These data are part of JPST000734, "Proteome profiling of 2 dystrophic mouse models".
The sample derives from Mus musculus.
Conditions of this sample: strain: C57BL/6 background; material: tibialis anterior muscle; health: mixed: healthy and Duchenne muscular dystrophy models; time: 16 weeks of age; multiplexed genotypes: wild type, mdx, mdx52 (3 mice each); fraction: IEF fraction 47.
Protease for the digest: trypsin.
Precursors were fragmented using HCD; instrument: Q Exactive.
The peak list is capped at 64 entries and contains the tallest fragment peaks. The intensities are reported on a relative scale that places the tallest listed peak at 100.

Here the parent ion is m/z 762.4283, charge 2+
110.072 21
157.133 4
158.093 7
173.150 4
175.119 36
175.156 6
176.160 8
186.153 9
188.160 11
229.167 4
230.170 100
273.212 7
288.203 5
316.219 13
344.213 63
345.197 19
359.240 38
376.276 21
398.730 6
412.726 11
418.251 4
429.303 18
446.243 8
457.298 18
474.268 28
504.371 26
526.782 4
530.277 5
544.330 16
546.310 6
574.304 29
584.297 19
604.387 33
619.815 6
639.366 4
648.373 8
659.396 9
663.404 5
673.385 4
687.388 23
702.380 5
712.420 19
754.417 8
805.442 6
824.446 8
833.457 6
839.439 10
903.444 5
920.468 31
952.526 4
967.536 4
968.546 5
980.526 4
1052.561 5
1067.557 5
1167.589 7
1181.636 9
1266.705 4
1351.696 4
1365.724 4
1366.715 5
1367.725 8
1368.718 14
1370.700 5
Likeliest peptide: [TMT6plex]-NISFNDK[Succinyl]K[TMT6plex] - high
PTMs: a TMT 6/10/11-plex tag on the N-terminus, succinylation on K7 and a TMT 6/10/11-plex tag on K8 | Intensity explained: 40% | Bond coverage: 7 of 7 | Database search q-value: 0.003 | Order taken from the database: none
Peak annotations: 230.170 = whole tag, 344.213 = b1, 604.387 = y2, 920.468 = b6, 376.276 = y1, 457.298 = b2, 429.303 = a2, 544.330 = b3, 316.219 = a1, 833.457 = y4, 805.442 = b5, 1067.557 = y6, 903.444 = b6-NH3, 980.526 = y5, 673.385 = b4-H2O